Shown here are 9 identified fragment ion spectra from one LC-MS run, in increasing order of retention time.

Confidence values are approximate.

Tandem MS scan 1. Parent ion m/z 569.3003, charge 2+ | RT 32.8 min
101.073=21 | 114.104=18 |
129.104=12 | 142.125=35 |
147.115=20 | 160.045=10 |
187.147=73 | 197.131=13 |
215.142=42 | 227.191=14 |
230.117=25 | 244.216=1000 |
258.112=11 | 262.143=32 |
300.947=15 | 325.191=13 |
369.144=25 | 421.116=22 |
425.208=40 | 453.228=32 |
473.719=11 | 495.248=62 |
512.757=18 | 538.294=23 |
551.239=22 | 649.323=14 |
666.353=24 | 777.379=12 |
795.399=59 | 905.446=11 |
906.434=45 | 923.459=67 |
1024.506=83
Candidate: ITQEQLYDK 0.99
Marked peaks: y1 (147.115), y2 (262.143), y3 (425.208), y4 (538.294), y5 (666.353), y6 (795.399), y7 (923.459), y8 (1024.506), y8++ (512.757), b2 (215.142), y1-H2O (129.104), y5-NH3 (649.323), y7-H2O (905.446), y7-NH3 (906.434), y7-H2O++ (453.228), b2-H2O (197.131), b3-H2O (325.191), a2 (187.147), immonium Q (101.073)

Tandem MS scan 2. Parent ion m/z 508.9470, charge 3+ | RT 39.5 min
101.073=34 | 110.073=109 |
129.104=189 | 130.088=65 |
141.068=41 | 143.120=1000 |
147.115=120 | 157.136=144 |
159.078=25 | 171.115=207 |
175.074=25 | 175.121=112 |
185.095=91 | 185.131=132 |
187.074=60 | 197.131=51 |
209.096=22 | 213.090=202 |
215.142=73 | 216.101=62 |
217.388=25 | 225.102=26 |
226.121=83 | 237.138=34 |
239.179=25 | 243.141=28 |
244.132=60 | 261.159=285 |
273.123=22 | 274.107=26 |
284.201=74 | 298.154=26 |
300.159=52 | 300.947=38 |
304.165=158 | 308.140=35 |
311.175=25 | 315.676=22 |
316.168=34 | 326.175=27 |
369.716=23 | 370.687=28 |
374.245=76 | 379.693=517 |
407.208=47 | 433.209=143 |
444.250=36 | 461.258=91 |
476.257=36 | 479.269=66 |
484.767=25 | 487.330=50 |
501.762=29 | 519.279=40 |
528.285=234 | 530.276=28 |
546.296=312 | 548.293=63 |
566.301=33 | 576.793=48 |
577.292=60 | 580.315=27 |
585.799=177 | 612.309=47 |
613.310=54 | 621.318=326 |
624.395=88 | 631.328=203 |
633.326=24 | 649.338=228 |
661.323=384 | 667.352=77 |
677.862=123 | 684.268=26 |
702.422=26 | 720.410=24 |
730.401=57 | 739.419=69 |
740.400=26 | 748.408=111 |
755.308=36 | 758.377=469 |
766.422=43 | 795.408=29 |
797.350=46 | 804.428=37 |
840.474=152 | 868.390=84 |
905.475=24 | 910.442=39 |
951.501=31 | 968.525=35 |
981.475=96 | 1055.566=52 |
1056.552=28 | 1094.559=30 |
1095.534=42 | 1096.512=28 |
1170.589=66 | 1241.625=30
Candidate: GIIADSQTDHLINK 0.99
Marked peaks: y1 (147.115), y2 (261.159), y3 (374.245), y4 (487.330), y5 (624.395), y6 (739.419), y7 (840.474), y8 (968.525), y8++ (484.767), y9 (1055.566), y9++ (528.285), y10 (1170.589), y10++ (585.799), y11 (1241.625), y11++ (621.318), y12++ (677.862), b2 (171.115), b3 (284.201), y1-H2O (129.104), y1-NH3 (130.088), y2-NH3 (244.132), y8-NH3 (951.501), y8-NH3++ (476.257), y9-H2O++ (519.279), y10-H2O++ (576.793), y11-H2O++ (612.309), b7-H2O (667.352), a2 (143.120), internal ADS (274.107), internal IAD (300.159), immonium Q (101.073), immonium H (110.073), y10-H2O++ isotope (577.292)
Probable co-eluting peptide: ELVHSTVPDIEER (3+), giving y1 (175.121), y2 (304.165), y3 (433.209), b4 (479.269), y4 (546.296), b5 (566.301), y5 (661.323), y6 (758.377), b7 (766.422)

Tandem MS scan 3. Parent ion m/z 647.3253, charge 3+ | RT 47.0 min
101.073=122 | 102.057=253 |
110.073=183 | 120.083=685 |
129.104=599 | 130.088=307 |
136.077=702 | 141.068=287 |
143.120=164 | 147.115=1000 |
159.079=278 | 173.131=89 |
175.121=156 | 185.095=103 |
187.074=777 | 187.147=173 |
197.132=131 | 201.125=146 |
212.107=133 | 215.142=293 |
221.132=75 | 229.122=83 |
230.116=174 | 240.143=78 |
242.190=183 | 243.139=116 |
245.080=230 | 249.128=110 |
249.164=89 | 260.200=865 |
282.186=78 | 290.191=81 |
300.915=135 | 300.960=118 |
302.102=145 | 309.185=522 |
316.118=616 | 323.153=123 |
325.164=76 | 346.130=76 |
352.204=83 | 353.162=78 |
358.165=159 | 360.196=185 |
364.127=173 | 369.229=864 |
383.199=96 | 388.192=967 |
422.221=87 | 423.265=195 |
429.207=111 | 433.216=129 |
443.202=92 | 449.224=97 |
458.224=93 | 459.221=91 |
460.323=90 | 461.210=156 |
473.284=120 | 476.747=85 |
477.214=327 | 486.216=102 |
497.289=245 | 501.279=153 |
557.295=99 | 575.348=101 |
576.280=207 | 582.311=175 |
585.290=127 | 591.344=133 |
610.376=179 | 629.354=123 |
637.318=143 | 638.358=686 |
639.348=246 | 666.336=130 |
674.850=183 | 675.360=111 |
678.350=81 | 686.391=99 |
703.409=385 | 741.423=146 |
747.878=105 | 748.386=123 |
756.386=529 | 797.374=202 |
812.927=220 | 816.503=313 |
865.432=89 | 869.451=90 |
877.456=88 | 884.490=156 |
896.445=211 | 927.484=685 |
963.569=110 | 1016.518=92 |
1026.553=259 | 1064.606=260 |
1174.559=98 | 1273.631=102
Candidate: ADELYANHVGEMLQPPR 0.99
Marked peaks: y1 (175.121), y3 (369.229), y4 (497.289), y5 (610.376), y6 (741.423), y8 (927.484), y9 (1026.553), y10++ (582.311), y12++ (674.850), y13++ (756.386), y14++ (812.927), y15++ (877.456), b2 (187.074), b3 (316.118), b4 (429.207), y3-NH3 (352.204), y12-NH3++ (666.336), y13-NH3++ (747.878), a2 (159.079), internal ANH (323.153), internal DEL (358.165), internal ANHV (422.221), internal YANH (486.216), immonium Q (101.073), immonium E (102.057), immonium H (110.073), immonium Y (136.077), y13-NH3++ isotope (748.386)
Probable co-eluting peptide: QTTFIQDTVIK (2+), giving y1 (147.115), b2 (230.116), y2 (260.200), y5 (575.348), y6 (703.409), y8 (963.569), y9 (1064.606)

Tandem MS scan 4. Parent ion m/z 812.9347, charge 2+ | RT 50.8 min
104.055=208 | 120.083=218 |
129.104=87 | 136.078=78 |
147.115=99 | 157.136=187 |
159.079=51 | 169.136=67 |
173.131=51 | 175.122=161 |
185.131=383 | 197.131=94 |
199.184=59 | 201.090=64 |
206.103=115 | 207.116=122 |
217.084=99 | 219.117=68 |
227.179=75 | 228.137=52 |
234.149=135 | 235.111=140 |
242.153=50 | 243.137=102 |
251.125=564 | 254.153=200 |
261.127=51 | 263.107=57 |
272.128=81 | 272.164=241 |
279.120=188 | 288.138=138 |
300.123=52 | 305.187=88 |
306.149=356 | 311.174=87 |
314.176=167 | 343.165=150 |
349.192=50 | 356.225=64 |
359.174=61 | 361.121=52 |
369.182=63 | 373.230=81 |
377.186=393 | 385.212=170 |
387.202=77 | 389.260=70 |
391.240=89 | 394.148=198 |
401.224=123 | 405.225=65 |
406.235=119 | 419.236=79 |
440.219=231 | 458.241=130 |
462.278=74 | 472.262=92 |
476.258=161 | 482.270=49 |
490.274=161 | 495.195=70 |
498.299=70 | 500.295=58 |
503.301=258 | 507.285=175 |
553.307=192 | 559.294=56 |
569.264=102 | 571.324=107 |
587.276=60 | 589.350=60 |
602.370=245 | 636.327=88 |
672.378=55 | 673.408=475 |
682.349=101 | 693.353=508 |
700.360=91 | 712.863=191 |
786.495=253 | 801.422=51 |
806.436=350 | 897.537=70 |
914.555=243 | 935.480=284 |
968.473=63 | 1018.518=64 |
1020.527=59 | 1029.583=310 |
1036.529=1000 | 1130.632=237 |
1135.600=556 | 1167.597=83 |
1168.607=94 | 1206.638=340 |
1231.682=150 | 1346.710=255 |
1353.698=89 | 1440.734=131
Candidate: IASFAVTELGETTASK 0.99
Marked peaks: y1 (147.115), y2 (234.149), y3 (305.187), y4 (406.235), y5 (507.285), y6 (636.327), y7 (693.353), y8 (806.436), y9 (935.480), y10 (1036.529), y11 (1135.600), y12 (1206.638), y13 (1353.698), y14 (1440.734), b2 (185.131), b3 (272.164), b4 (419.236), b5 (490.274), y1-H2O (129.104), y10-H2O (1018.518), y11-H2O++ (559.294), b3-H2O (254.153), b4-H2O (401.224), b5-H2O (472.262), b7-H2O (672.378), b8-H2O (801.422), a2 (157.136), a4 (391.240), a5 (462.278), internal ASF-H2O (288.138), internal ASF (306.149), internal ASFA (377.186), immonium F (120.083)
Probable co-eluting peptide: MFDTTDQLAVNTIR (2+), giving y1 (175.122), b2 (279.120), b3 (394.148), b4 (495.195), y4 (503.301), y5 (602.370), y6 (673.408), y7 (786.495), y8 (914.555), y9 (1029.583), y10 (1130.632), y11 (1231.682), y12 (1346.710)

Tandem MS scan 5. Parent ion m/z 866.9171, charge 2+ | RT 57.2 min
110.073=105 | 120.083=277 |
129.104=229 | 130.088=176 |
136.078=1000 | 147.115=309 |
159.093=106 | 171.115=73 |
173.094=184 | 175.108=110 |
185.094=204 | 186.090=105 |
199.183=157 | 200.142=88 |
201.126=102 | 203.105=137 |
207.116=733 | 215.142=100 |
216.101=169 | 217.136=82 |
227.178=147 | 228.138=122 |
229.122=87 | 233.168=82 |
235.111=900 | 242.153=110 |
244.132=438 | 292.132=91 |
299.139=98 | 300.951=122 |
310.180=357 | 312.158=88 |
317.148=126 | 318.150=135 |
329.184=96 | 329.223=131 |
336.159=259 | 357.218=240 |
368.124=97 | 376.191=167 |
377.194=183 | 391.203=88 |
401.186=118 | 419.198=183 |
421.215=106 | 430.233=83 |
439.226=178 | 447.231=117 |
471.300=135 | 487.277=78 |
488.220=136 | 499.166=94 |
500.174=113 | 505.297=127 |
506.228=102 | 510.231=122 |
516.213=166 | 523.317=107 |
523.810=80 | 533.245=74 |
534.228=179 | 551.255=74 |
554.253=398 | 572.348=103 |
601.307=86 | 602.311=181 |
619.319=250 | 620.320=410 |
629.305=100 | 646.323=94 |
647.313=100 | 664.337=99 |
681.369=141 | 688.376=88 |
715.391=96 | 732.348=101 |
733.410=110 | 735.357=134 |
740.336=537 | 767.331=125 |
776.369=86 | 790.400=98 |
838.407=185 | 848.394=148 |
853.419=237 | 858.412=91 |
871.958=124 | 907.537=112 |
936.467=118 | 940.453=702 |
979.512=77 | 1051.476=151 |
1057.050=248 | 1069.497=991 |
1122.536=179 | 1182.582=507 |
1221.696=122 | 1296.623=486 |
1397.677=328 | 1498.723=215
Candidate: YATTNLESLWDEYK 0.99
Marked peaks: y1 (147.115), y2 (310.180), y3 (439.226), y4 (554.253), y5 (740.336), y6 (853.419), y7 (940.453), y8 (1069.497), y9 (1182.582), y10 (1296.623), y11 (1397.677), y12 (1498.723), b2 (235.111), b3 (336.159), b5 (551.255), b6 (664.337), y1-H2O (129.104), y1-NH3 (130.088), y3-H2O (421.215), b3-H2O (318.150), b4-H2O (419.198), b5-H2O (533.245), b5-NH3 (534.228), b6-H2O (646.323), b6-NH3 (647.313), a2 (207.116), prec-NH3++ (858.412), internal AT (173.094), internal TT-H2O (185.094), internal NL-CO (200.142), internal SL (201.126), internal TT (203.105), internal TN (216.101), internal NL (228.138), internal TTN-H2O (299.139), internal TTN (317.148), internal TNL (329.184), internal TTNL (430.233), immonium Y (136.078), immonium W (159.093)

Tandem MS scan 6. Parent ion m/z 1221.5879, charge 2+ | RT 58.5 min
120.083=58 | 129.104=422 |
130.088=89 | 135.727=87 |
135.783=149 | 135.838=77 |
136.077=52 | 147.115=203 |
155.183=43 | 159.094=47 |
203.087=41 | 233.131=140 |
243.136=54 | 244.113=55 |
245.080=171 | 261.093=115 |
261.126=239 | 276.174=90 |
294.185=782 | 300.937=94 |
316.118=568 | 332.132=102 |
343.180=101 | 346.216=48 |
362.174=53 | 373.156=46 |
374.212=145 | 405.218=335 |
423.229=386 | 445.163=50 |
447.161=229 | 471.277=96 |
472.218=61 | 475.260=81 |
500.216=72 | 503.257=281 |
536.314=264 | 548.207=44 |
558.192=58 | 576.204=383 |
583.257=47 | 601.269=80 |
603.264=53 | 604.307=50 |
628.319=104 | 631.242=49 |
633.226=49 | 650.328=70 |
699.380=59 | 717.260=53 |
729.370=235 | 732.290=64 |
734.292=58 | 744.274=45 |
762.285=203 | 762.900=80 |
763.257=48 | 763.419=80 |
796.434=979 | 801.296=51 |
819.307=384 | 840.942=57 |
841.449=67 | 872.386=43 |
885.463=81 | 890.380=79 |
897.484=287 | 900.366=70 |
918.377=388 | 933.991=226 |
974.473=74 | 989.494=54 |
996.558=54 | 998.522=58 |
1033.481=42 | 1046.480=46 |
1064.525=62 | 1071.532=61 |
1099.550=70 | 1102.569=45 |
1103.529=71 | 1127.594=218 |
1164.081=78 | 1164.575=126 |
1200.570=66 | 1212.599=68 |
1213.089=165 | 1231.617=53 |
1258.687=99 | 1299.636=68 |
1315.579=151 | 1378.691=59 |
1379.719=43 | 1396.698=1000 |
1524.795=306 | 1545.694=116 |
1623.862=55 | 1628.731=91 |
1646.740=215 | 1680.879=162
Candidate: DEAMEWGVKPGDMVTPYIEFK 0.99
Marked peaks: y1 (147.115), y2 (294.185), y3 (423.229), y4 (536.314), y5 (699.380), y6 (796.434), y7 (897.484), y8 (996.558), y9 (1127.594), y11 (1299.636), y11++ (650.328), y12 (1396.698), y13 (1524.795), y13++ (762.900), y14 (1623.862), y15 (1680.879), y15++ (840.942), y16++ (933.991), y19++ (1099.550), y20++ (1164.081), b2 (245.080), b3 (316.118), b4 (447.161), b5 (576.204), b6 (762.285), b7 (819.307), b8 (918.377), b9 (1046.480), b12 (1315.579), b14 (1545.694), b15 (1646.740), y1-H2O (129.104), y1-NH3 (130.088), y2-H2O (276.174), y3-H2O (405.218), y12-H2O (1378.691), b5-H2O (558.192), b6-H2O (744.274), b7-H2O (801.296), b8-H2O (900.366), b15-H2O (1628.731), a5 (548.207), a6 (734.292), a8 (890.380), internal AM (203.087), internal PY-CO (233.131), internal IE (243.136), internal WG (244.113), internal ME (261.093), internal PY (261.126), internal EAM (332.132), internal WGV (343.180), internal TPY (362.174), internal EWG (373.156), internal PYI (374.212), internal WGVK (471.277), internal TPYI (475.260), internal PYIE (503.257), internal PGDMVT (601.269), immonium F (120.083), immonium Y (136.077), immonium W (159.094), y15++ isotope (841.449), y20++ isotope (1164.575)

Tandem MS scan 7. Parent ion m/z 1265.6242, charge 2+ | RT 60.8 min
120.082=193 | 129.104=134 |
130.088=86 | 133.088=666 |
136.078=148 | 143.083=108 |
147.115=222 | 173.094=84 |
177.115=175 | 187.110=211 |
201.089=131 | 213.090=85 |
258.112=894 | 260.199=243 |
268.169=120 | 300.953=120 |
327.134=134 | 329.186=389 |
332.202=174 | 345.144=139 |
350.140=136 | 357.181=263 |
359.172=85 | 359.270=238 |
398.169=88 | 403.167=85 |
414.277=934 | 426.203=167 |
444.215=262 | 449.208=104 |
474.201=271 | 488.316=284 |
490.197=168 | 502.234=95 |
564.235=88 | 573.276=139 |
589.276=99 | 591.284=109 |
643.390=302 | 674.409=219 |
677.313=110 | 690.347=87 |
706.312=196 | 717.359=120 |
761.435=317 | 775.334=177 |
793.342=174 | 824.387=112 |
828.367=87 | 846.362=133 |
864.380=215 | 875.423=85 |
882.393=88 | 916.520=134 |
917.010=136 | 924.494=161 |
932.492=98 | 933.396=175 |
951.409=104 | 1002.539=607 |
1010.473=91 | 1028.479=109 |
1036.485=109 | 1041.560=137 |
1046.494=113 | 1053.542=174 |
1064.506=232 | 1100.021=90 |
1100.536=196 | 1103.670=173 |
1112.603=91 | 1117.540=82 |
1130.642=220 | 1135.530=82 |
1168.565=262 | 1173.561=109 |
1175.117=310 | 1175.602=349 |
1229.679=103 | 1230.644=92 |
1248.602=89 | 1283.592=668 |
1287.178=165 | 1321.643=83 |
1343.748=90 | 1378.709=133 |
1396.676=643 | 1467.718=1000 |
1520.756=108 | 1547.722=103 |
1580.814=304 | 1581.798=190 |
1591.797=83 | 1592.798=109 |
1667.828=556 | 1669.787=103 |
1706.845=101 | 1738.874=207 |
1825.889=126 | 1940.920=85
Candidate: AIFAGGC[Carbamidomethyl]FWC[Carbamidomethyl]MVKPFDTQPGIK 0.99
Marked peaks: y1 (147.115), y2 (260.199), y4 (414.277), y6 (643.390), y9 (1002.539), y10 (1130.642), y13 (1520.756), y14 (1706.845), y18++ (1064.506), y19++ (1100.021), y20++ (1173.561), b3 (332.202), b7 (677.313), b8 (824.387), b9 (1010.473), y1-H2O (129.104), y1-NH3 (130.088), internal PGI (268.169), internal DTQ-H2O (327.134), internal DTQ (345.144), immonium F (120.082)

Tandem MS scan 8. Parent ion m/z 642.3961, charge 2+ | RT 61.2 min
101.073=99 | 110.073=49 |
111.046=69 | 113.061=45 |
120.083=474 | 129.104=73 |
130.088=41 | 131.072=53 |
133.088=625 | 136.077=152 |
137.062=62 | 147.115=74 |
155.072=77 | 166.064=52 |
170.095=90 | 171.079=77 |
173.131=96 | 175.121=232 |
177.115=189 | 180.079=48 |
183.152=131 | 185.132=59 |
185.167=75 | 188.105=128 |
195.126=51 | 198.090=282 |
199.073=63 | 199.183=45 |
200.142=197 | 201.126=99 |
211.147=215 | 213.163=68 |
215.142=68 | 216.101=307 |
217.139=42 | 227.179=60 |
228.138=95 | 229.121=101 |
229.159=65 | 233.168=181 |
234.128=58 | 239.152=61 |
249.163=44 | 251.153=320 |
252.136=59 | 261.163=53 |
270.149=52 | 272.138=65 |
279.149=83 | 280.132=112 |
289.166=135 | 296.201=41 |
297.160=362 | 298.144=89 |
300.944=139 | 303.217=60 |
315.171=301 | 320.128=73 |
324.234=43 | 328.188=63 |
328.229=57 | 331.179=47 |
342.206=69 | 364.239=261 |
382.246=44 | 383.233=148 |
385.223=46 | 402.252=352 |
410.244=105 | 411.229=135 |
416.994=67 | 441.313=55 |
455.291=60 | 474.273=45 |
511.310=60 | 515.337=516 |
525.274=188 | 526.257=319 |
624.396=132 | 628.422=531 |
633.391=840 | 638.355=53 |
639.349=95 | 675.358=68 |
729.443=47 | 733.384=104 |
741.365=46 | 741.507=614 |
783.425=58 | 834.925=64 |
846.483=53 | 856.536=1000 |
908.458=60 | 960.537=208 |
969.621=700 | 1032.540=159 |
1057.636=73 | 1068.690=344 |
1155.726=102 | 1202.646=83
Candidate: QSVIDLLIINR 0.99
Marked peaks: y1 (175.121), y2 (289.166), y3 (402.252), y4 (515.337), y5 (628.422), y6 (741.507), y7 (856.536), y8 (969.621), y9 (1068.690), y10 (1155.726), b2 (216.101), b3 (315.171), y2-NH3 (272.138), y3-NH3 (385.223), b2-H2O (198.090), b2-NH3 (199.073), b3-H2O (297.160), b3-NH3 (298.144), b4-H2O (410.244), b4-NH3 (411.229), b5-H2O (525.274), b5-NH3 (526.257), b6-H2O (638.355), b6-NH3 (639.349), a1 (101.073), a2 (188.105), prec-H2O++ (633.391), internal VI-CO (185.167), internal LL-CO (199.183), internal IN-CO (200.142), internal ID-CO (201.126), internal VI (213.163), internal LL (227.179), internal IN (228.138), internal ID (229.121), internal VID (328.188), internal IDL (342.206), internal IDLL (455.291)

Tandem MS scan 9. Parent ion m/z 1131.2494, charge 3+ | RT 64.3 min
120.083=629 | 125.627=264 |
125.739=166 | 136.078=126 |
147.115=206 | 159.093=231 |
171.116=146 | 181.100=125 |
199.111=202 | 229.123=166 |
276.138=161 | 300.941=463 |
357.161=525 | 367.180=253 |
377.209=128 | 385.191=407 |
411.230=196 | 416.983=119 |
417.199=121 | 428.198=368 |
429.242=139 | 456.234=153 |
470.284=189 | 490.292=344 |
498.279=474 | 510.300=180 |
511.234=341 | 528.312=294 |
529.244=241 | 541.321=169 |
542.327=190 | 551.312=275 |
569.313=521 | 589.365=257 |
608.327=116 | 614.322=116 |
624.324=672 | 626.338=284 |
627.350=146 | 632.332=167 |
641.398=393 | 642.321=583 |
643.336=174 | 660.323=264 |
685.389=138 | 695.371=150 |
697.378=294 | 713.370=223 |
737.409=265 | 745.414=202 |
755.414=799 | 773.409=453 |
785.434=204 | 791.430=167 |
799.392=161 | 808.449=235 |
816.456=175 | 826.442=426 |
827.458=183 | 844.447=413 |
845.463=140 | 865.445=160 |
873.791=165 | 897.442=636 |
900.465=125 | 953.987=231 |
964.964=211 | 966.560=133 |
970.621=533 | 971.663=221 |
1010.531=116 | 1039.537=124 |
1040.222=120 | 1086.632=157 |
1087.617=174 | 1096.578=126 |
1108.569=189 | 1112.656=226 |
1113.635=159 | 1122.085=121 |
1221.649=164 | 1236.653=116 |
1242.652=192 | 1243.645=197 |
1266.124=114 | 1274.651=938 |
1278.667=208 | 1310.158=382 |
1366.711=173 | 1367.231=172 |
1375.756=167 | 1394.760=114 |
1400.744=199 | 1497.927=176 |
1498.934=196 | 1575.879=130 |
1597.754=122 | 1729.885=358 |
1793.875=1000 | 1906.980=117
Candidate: GAFPTWLAPMQATIIPVNM[Oxidation]DLHADYAYQLK 0.90
Marked peaks: y1 (147.115), y6 (785.434), y7 (900.465), y10 (1221.649), y13 (1597.754), y15 (1793.875), y15++ (897.442), y16 (1906.980), y16++ (953.987), y17++ (1010.531), y19++ (1096.578), y22++ (1274.651), y23++ (1310.158), y24++ (1366.711), y27+++ (1039.537), b3 (276.138), b6 (660.323), b7 (773.409), b8 (844.447), y15-CH4SO (1729.885), y15-CH4SO++ (865.445), y22-CH4SO++ (1242.652), b5-H2O (456.234), b8-H2O (826.442), a6 (632.332), a7 (745.414), a8 (816.456), internal PMQ (357.161), internal PTW-H2O (367.180), internal PTW (385.191), internal PTWL (498.279), internal PTWLA (569.313), immonium F (120.083), immonium Y (136.078), immonium W (159.093)

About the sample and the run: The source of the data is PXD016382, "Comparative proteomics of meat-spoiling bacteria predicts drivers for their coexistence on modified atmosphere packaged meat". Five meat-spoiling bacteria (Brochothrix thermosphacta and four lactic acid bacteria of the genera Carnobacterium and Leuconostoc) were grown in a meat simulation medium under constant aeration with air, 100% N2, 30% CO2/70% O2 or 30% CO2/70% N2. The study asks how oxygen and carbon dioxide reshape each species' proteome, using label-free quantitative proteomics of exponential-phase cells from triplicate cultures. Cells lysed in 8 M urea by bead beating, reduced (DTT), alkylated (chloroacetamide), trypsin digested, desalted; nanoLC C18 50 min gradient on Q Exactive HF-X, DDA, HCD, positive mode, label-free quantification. Experimental condition: material: bacterial cells; medium: meat simulation medium; time: exponential growth phase. Proteins were digested with trypsin. Instrument: Q Exactive HF-X; fragmentation: HCD.